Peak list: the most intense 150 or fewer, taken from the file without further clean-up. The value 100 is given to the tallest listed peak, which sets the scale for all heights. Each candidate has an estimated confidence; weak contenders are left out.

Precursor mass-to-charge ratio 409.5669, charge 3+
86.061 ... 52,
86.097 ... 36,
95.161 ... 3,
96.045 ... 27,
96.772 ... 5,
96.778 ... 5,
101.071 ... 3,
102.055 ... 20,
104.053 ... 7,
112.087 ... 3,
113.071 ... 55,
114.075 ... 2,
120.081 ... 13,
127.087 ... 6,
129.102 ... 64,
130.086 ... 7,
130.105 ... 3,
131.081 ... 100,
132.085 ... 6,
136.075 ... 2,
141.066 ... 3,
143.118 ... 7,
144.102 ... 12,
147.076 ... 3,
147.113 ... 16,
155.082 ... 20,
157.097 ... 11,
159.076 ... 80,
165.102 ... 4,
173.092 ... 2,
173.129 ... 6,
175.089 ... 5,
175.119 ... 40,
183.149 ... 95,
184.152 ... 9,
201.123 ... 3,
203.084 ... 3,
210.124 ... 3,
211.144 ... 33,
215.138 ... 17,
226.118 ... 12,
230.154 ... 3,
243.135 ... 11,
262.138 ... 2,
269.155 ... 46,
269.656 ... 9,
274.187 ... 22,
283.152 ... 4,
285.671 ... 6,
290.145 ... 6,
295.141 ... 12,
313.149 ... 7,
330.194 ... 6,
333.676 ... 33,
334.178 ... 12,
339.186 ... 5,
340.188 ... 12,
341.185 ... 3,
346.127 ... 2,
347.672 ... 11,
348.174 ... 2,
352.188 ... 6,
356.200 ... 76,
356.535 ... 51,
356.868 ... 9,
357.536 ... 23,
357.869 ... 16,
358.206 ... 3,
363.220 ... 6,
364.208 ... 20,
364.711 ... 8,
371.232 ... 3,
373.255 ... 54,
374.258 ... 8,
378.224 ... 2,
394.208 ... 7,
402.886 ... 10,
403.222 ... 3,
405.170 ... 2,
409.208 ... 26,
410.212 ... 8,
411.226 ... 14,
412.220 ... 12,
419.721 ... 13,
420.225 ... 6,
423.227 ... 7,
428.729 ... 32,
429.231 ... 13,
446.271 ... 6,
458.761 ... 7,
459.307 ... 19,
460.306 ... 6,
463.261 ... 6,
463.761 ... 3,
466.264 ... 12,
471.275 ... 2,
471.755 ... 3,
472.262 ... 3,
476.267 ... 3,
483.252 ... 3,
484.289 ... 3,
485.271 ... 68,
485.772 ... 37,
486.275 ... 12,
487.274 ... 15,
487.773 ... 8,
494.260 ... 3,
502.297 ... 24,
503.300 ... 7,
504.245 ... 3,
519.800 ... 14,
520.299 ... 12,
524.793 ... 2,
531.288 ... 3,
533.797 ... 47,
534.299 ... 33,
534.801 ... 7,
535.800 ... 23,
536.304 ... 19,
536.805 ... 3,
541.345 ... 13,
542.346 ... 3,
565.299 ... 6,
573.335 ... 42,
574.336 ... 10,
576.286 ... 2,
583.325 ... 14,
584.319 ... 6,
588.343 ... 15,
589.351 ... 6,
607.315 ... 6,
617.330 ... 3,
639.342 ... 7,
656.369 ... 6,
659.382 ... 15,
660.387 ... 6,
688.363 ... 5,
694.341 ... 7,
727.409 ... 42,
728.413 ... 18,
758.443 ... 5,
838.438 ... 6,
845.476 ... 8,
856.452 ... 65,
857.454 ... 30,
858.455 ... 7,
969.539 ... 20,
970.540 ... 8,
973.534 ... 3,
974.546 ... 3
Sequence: GVPGASVAEGVRK [0.90]
PTMs: none
Theoretical neutral mass: 1225.6779 Da
Mass error: +0.8 ppm
Intensity explained: 15%
Bonds covered: 9 of 12
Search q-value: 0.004
Neutral mass: 1225.679 Da
Specificity: one end was not made by the enzyme
Stretches of unproven order: G1-V2, G10-R12
Interpreted peaks:
129.102: a(2)
357.536: y(11)+++
535.800: y(11)++
102.055: imm. E
459.307: y(4)
536.304: y(11)++ M+1
357.869: y(11)+++ M+1
147.113: y(1)
487.274: y(10)++
659.382: y(6)
588.343: y(5)
157.097: b(2)
487.773: y(10)++ M+1
845.476: y(8)
639.342: b(8)
130.086: y(1)-NH3
458.761: y(9)++
285.671: y(5)-H2O++
660.387: y(6) M+1
330.194: y(6)++
589.351: y(5) M+1
758.443: y(7)
536.805: y(11)++ M+2
358.206: y(11)+++ M+2
973.534: y(10)
230.154: y(4)++
112.087: imm. R-NH3
974.546: y(10) M+1
130.105: a(2) M+1

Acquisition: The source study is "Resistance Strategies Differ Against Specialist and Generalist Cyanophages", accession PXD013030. Experimental condition: organism: Synechococcus; treatment: cyanophage infection. Digestion: trypsin. Instrument: Q Exactive (fragmentation by HCD).